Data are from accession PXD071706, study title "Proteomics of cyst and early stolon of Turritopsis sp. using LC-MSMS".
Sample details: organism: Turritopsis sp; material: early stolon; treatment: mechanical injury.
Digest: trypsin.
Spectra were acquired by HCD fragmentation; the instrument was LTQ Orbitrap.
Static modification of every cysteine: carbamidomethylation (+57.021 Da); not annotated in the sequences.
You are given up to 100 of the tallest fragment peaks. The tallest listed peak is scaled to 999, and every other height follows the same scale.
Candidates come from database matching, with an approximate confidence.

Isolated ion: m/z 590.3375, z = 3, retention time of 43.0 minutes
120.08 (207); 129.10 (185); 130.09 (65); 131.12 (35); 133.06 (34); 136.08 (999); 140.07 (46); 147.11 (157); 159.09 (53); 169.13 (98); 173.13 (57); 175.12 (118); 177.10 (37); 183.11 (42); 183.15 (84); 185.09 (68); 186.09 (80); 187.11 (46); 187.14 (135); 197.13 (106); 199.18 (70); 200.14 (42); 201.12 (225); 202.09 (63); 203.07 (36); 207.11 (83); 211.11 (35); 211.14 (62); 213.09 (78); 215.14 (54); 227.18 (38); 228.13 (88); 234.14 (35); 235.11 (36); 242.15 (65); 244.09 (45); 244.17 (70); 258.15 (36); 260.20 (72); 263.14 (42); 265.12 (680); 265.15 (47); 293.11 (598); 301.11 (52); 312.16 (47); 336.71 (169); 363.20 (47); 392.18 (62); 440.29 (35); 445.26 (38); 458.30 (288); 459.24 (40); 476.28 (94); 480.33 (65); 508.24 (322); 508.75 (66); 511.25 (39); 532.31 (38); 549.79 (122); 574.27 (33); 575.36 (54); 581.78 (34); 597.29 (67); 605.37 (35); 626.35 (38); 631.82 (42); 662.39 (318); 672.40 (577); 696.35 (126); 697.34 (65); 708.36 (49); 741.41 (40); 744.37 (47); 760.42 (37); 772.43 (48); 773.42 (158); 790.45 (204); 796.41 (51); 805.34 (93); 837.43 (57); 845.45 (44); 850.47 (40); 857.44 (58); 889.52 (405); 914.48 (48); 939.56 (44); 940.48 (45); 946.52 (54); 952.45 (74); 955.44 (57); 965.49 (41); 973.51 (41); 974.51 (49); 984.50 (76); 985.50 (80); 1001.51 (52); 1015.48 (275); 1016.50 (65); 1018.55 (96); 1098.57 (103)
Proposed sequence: SDKPITVDQIPVLSTR
Reliability: 80%
Alternative assignments: other 20%
Precursor neutral mass: 1767.991 Da
Annotated peaks:
175.12	y1
363.20	y3
476.28	y4
575.36	y5
672.40	y6
336.71	y6(2+)
203.07	b2
741.41	b7
984.50	b9
662.39	y12-H2O(2+)
985.50	b9+i